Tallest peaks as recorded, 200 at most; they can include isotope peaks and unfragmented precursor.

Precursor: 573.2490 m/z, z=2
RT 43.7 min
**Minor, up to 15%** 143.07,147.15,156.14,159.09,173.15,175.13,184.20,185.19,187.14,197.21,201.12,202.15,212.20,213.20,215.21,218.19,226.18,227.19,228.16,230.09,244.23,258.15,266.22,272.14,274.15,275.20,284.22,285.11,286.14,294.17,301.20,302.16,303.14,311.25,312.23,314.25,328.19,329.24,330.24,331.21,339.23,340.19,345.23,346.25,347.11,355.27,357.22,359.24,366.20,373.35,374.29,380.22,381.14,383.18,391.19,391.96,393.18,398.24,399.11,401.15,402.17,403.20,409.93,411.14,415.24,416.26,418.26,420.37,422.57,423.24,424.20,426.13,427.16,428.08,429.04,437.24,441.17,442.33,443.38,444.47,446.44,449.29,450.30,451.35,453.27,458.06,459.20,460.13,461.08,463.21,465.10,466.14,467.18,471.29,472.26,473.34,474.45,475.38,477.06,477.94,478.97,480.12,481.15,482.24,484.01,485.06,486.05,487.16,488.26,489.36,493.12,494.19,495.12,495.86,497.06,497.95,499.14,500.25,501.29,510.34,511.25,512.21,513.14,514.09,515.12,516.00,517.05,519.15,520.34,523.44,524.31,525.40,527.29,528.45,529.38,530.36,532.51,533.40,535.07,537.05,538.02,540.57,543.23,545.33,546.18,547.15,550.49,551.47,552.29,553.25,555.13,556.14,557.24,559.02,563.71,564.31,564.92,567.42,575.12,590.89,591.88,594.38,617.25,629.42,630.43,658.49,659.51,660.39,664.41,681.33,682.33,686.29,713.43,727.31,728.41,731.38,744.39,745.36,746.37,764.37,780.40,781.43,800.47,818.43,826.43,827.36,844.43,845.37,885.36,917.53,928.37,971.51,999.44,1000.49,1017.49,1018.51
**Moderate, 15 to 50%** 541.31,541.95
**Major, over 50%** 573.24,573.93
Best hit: DWVQETM(+15.99)AK plus a sodium ion in place of a proton (+21.982 Da), site not determined (prob. 90%)
Neutral mass: 1144.483 Da
Fragment matches: 302.16 b2, 516.00 y8^2, 274.15 a2, 844.43 y7, 745.36 y6, 147.15 y1, 284.22 b2-18, 401.15 b3, 928.37 b7, 564.31 parent-18^2, 218.19 y2, 746.37 y6 isotope, 999.44 b8, 845.37 y7 isotope, 617.25 y5, 512.21 b4-17, 826.43 y7-18, 159.09 W immonium, 764.37 b6-17, 383.18 b3-18

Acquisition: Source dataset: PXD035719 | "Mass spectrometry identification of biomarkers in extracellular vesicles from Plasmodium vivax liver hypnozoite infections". Sample conditions: material: plasma extracellular vesicles. The proteins were cleaved with trypsin. Instrument used: Orbitrap Fusion Lumos. Fragmentation used: HCD. MS2 resolution: low (0.5 m/z tolerance).